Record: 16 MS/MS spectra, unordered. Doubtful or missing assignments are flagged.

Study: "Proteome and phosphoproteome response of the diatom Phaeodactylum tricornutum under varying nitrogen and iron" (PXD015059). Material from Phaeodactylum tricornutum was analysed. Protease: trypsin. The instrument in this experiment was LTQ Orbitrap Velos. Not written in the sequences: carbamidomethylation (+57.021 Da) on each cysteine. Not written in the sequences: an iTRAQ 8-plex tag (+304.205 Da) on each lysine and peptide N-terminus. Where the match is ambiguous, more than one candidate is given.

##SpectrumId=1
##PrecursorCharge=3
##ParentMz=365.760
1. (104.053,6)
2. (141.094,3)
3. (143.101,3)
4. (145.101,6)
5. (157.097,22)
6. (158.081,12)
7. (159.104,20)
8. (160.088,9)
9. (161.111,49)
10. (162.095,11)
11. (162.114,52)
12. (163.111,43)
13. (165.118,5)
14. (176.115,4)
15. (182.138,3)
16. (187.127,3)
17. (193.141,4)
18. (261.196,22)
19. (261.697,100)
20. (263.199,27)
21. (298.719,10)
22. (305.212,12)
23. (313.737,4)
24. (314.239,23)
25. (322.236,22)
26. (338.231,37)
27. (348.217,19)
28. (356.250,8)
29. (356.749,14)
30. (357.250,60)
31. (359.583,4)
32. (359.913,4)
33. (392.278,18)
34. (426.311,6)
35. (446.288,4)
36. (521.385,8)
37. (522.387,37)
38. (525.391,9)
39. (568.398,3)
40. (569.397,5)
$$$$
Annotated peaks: -
Possible sequences: unidentified

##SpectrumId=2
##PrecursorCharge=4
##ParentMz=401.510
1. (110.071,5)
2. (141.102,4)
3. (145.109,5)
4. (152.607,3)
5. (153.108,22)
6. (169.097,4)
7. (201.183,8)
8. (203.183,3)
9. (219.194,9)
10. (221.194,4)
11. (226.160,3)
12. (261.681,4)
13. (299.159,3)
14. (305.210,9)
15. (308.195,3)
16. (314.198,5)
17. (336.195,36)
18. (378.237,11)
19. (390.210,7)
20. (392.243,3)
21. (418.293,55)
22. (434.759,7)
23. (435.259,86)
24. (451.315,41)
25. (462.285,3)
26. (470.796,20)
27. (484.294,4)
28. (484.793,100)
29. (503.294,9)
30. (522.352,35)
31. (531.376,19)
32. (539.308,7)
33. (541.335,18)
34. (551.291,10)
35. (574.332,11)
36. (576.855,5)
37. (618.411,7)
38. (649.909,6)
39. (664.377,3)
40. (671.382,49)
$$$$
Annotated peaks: y1 = 451.315 | y1(2+) = 226.160 | y2 = 522.352 | y2(2+) = 261.681 | b1 = 392.243 | b3 = 618.411 | b4(2+) = 378.237 | b5(2+) = 435.259 | b6(2+) = 484.793 | b7(2+) = 541.335 | b8(2+) = 576.855 | imm. H = 110.071 | whole tag = 305.210
Possible sequences:
  SLLHNVLAK (90%)

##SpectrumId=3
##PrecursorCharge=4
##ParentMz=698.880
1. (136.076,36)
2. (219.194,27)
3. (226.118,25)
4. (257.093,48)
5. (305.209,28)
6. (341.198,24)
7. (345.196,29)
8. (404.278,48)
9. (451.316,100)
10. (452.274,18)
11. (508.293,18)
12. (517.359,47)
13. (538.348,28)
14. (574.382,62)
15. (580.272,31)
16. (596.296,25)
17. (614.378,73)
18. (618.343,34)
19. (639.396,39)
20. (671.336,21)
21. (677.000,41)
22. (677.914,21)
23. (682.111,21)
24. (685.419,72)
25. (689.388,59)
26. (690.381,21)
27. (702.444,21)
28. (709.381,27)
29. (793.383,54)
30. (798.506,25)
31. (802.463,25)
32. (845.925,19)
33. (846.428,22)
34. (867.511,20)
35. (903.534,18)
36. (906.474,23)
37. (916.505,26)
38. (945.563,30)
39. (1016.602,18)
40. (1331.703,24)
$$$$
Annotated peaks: y1 = 451.316 | y2 = 538.348 | y3 = 639.396 | y5 = 867.511 | b5 = 618.343 | b6 = 689.388 | b7 = 802.463 | b8 = 916.505 | whole tag = 305.209
Possible sequences:
  GGGAAAINVNDVVNQLQDLTSK (90%)

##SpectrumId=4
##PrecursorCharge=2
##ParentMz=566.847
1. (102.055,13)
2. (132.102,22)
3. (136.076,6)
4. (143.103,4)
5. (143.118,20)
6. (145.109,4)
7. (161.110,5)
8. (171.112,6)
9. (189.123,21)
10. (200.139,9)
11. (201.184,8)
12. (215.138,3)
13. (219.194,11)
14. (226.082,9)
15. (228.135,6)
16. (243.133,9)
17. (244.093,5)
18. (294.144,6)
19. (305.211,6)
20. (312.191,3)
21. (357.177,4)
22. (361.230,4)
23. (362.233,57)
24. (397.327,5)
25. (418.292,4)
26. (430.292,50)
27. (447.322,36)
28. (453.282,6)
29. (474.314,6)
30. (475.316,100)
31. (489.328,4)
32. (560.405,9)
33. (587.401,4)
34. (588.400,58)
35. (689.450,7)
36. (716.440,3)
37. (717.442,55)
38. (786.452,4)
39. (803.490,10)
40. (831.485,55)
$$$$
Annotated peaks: y1 = 132.102 | y2 = 189.123 | b1 = 362.233 | b2 = 475.316 | b3 = 588.400 | b4 = 717.442 | b5 = 831.485 | y2-H2O = 171.112 | a2 = 447.322 | a3 = 560.405 | a4 = 689.450 | a5 = 803.490 | NL-CO internal = 200.139 | LE-CO internal = 215.138 | EN-H2O internal = 226.082 | NL internal = 228.135 | LE internal = 243.133 | EN internal = 244.093 | LEN internal = 357.177 | imm. E = 102.055 | whole tag = 305.211
Possible sequences:
  GILENLGL (95%)

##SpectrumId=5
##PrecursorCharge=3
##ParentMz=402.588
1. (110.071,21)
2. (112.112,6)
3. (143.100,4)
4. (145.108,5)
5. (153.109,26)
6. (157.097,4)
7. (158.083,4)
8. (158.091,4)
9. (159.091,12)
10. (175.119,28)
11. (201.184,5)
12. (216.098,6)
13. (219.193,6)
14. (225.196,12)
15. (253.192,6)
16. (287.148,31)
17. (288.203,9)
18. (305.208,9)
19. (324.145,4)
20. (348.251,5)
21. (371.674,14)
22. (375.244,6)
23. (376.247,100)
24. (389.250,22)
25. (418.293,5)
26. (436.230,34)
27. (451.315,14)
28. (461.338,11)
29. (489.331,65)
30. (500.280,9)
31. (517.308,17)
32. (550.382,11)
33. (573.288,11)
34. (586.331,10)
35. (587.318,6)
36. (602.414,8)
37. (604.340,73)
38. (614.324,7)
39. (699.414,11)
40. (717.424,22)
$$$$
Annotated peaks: y1 = 175.119 | y2 = 288.203 | y3 = 389.250 | y4 = 517.308 | y5 = 604.340 | y6 = 717.424 | b1 = 376.247 | b2 = 489.331 | b3 = 602.414 | y1-NH3 = 158.091 | y4-NH3 = 500.280 | y5-H2O = 586.331 | y5-NH3 = 587.318 | y6-H2O = 699.414 | a1 = 348.251 | a2 = 461.338 | SQ internal = 216.098
Possible sequences:
  ALLSQTIR (99%)

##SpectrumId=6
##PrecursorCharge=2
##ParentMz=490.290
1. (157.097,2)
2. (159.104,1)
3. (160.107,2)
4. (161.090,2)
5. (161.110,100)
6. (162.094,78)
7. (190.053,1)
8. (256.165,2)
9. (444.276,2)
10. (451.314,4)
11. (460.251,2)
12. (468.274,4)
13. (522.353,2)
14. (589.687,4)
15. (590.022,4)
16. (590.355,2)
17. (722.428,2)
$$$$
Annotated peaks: -
Possible sequences: unassigned

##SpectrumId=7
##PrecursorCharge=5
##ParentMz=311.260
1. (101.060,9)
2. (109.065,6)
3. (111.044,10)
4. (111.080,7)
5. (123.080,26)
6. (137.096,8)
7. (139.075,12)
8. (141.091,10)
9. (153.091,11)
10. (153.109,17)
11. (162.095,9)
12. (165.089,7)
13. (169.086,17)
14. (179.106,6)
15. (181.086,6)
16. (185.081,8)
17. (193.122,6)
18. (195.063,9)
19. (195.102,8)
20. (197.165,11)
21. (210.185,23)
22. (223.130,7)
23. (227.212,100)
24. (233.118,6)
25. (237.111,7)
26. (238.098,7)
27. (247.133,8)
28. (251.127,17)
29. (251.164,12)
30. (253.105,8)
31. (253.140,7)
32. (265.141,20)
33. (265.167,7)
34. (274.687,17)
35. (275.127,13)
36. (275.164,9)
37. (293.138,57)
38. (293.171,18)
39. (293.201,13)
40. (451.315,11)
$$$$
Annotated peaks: -
Possible sequences: no peptide assigned

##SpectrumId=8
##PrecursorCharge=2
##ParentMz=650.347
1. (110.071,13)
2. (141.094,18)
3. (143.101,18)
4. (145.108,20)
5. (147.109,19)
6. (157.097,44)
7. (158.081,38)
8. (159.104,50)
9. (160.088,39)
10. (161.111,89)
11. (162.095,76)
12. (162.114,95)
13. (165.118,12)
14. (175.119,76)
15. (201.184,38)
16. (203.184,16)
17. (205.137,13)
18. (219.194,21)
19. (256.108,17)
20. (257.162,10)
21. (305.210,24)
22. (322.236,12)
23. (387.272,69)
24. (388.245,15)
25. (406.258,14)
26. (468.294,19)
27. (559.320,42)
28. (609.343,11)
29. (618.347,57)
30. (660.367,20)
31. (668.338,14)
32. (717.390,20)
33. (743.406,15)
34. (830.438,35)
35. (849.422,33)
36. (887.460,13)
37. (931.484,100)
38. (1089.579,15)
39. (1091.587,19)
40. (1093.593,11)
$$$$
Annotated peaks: y1 = 175.119 | y3 = 387.272 | y5 = 559.320 | y6 = 660.367 | b1 = 406.258 | y2-NH3 = 257.162 | y7-CH4SO = 743.406 | y8-CH4SO = 830.438 | b6-CH4SO = 849.422 | parent-CH4SO(2+) = 618.347 | whole tag = 305.210
Possible sequences:
  TSM[Oxidation]TGDLVR (85%)

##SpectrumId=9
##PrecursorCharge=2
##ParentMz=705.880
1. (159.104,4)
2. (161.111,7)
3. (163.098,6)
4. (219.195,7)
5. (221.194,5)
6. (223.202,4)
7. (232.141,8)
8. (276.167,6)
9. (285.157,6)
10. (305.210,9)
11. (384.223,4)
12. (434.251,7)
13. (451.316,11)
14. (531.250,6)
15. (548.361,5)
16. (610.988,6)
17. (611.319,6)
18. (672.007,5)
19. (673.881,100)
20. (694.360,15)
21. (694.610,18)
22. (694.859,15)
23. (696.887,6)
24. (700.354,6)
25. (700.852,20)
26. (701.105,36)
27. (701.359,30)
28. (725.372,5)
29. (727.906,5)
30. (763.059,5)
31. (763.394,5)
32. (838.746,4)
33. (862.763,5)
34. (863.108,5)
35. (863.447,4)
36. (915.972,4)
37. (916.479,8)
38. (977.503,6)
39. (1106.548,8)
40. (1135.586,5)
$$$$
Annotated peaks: -
Possible sequences: no reliable match

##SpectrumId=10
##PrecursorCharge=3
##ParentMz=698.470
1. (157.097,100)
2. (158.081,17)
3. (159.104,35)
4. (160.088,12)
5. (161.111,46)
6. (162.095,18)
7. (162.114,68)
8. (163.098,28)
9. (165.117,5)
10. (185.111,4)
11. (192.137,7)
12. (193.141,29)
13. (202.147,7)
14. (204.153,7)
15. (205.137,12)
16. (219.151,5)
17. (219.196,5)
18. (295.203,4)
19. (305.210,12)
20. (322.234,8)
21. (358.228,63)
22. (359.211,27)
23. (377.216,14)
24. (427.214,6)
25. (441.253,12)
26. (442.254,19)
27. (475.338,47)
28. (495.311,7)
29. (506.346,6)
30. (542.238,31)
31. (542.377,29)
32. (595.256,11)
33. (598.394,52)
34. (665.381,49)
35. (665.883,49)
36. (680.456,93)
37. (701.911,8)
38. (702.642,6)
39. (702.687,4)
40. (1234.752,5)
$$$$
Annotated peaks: -
Possible sequences: unassigned

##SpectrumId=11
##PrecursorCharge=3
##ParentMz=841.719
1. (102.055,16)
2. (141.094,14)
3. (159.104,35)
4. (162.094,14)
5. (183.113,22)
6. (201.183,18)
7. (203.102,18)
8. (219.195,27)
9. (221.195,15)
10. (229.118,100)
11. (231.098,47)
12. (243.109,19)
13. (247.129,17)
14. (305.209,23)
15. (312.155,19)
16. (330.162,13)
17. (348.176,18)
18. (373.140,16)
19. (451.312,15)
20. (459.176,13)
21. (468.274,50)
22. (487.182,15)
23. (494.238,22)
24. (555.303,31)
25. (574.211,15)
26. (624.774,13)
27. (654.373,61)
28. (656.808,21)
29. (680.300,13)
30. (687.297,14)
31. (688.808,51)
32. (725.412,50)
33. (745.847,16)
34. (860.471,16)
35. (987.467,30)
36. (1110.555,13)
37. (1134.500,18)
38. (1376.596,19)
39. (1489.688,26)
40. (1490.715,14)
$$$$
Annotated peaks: y2 = 247.129 | y3 = 348.176 | b1 = 468.274 | b2 = 555.303 | b3 = 654.373 | b4 = 725.412 | b6 = 987.467 | b7 = 1134.500 | b9 = 1376.596 | b10 = 1489.688 | y2-H2O = 229.118 | y3-H2O = 330.162 | TE-CO internal = 203.102 | TE internal = 231.098 | NQ internal = 243.109 | imm. E = 102.055 | whole tag = 305.209
Possible sequences:
  YSVADM[Oxidation]M[Oxidation]NQISNQEDLTEV (99%)

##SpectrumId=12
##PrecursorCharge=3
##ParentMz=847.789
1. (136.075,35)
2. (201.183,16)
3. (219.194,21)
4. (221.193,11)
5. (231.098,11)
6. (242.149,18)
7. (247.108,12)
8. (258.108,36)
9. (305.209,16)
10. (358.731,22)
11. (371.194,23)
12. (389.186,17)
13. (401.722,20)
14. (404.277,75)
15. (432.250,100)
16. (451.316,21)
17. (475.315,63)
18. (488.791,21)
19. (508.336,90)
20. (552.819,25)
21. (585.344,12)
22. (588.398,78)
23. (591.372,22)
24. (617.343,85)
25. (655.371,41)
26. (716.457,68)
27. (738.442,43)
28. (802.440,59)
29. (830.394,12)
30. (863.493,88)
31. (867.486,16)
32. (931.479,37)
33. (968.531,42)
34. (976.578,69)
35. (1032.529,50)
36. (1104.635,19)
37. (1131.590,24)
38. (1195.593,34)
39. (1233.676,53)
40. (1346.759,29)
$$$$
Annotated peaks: y1 = 451.316 | y2 = 508.336 | y3 = 655.371 | y4 = 802.440 | y4(2+) = 401.722 | y5 = 931.479 | y6 = 1032.529 | y7 = 1195.593 | b1 = 404.277 | b2 = 475.315 | b3 = 588.398 | b4 = 716.457 | b5 = 863.493 | b6 = 976.578 | b7 = 1104.635 | b8 = 1233.676 | b9 = 1346.759 | y3-CH4SO = 591.372 | y4-CH4SO = 738.442 | y5-CH4SO = 867.486 | y6-CH4SO = 968.531 | y7-CH4SO = 1131.590 | TE internal = 231.098 | IQ internal = 242.149 | QE internal = 258.108 | IQM[Oxidation] internal = 389.186 | imm. Y = 136.075 | whole tag = 305.209
Possible sequences:
  VAIQM[Oxidation]LQELYTEFM[Oxidation]GK (99%)

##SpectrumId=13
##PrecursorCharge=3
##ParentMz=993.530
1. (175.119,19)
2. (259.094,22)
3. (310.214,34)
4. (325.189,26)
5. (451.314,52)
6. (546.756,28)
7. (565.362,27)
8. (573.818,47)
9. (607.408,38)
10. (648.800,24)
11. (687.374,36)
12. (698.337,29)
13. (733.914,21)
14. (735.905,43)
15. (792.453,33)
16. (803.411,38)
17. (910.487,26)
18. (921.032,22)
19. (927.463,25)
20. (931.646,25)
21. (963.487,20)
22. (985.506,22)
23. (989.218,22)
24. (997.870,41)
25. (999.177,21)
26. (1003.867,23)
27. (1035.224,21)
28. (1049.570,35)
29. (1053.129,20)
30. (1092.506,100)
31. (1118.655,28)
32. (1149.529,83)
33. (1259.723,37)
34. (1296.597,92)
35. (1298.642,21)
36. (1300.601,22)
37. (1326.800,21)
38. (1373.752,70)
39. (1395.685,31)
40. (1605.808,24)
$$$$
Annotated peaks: y1 = 175.119 | y9 = 1092.506 | y9(2+) = 546.756 | y10 = 1149.529 | y11 = 1296.597 | y11(2+) = 648.800 | y12 = 1395.685 | y12(2+) = 698.337 | y14 = 1605.808 | y14(2+) = 803.411 | b8 = 1049.570 | b10 = 1259.723 | b11 = 1373.752 | EE internal = 259.094 | PIV internal = 310.214 | PIN internal = 325.189
Possible sequences:
  AAVTLSSDPINPIVFGPGPNEEFFR (90%)

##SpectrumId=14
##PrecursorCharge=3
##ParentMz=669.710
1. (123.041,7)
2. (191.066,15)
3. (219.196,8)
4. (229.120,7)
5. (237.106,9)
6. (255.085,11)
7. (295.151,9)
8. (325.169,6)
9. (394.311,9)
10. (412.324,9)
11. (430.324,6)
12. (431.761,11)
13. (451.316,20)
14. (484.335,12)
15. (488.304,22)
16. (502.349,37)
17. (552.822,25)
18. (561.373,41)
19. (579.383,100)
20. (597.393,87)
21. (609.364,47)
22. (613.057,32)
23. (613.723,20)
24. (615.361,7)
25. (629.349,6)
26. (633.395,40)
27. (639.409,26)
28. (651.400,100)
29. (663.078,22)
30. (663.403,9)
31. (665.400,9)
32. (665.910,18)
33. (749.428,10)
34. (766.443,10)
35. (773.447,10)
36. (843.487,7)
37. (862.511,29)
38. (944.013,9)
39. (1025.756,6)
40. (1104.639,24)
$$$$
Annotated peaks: y2 = 191.066 | b4 = 749.428 | b5 = 862.511 | b7 = 1104.639
Possible sequences:
  ITTELIEIISGASALDG (90%)

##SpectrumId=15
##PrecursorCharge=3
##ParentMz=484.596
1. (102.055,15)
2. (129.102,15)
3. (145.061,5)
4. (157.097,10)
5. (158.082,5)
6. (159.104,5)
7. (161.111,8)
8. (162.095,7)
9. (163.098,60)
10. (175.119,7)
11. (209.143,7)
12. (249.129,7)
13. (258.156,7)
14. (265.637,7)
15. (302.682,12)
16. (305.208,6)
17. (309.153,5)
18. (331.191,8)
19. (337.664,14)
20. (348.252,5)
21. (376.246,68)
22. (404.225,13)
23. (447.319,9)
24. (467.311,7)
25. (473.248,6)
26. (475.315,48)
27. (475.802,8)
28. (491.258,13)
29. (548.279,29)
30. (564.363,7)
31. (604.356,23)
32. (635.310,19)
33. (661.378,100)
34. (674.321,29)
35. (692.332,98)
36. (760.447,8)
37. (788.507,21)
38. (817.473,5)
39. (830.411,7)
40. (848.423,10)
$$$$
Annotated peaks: y1 = 175.119 | y4 = 404.225 | y5 = 491.258 | y6 = 548.279 | y7 = 635.310 | y8 = 692.332 | y10 = 848.423 | b1 = 376.246 | b2 = 475.315 | b3 = 604.356 | b4 = 661.378 | b5 = 760.447 | b6 = 817.473 | y2-H2O = 258.156 | y5-H2O = 473.248 | y6-H2O(2+) = 265.637 | y7-H2O(2+) = 309.153 | y8-H2O = 674.321 | y8-H2O(2+) = 337.664 | y10-H2O = 830.411 | a1 = 348.252 | a2 = 447.319 | GV-CO internal = 129.102 | GS internal = 145.061 | GV internal = 157.097 | imm. E = 102.055
Possible sequences:
  AVEGVGSGSGATR (99%)

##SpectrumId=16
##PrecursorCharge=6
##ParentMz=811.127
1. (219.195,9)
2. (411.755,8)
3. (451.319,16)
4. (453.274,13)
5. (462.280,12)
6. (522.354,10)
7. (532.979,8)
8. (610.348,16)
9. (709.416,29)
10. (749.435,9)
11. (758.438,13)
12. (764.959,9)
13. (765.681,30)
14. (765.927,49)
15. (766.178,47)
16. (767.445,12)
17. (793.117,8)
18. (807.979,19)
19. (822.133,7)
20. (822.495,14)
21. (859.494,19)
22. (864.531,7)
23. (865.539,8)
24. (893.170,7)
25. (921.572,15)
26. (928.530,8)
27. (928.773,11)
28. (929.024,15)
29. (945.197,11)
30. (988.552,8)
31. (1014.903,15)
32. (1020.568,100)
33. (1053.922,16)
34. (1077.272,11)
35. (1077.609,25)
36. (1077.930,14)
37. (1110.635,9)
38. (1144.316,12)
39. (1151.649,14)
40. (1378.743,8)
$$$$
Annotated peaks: -
Possible sequences: unidentified